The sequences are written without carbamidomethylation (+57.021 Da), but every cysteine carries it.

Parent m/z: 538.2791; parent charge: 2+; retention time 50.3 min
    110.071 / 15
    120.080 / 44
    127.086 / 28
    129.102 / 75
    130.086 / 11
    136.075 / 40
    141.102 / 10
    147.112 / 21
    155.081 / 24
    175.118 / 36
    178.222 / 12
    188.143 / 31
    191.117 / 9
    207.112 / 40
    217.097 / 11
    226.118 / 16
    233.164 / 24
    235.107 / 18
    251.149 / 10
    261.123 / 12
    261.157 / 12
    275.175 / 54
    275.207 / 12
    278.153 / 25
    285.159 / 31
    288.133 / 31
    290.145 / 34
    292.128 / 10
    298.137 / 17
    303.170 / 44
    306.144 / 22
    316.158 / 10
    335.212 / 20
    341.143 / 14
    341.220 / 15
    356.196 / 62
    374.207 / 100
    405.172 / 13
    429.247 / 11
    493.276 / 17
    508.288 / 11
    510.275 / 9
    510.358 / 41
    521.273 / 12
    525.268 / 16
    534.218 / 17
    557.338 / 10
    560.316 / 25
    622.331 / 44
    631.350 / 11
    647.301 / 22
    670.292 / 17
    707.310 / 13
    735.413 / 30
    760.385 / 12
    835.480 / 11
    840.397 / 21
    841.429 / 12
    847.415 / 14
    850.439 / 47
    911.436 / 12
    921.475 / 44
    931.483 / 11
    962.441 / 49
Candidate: GPADINGYIR (almost certain, 99%)
Mods: none | Molecular formula: C47H74N14O15 | Theoretical neutral mass: 1074.5458 Da | Intensity explained: 22% | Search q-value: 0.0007 | Protein: Inactive phospholipase C-like protein 1 (PLCL1, Q15111) | Stretches of unproven order: G1-P2, G7-I9
Annotated peaks: 850.44 [y7], 622.33 [y5], 921.48 [y8], 136.08 [Imm-Y], 175.12 [y1], 735.41 [y6], 127.09 [a2], 155.08 [b2], 226.12 [b3], 341.14 [b4], 508.29 [y4]

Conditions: Taxonomy: Homo sapiens. Sample conditions: material: retinal pigment epithelium, organelle-enriched fraction; clinical group: no AMD (Minnesota Grading System stage 1). The proteins underwent trypsin digestion. Instrument for these spectra: Orbitrap Fusion Lumos.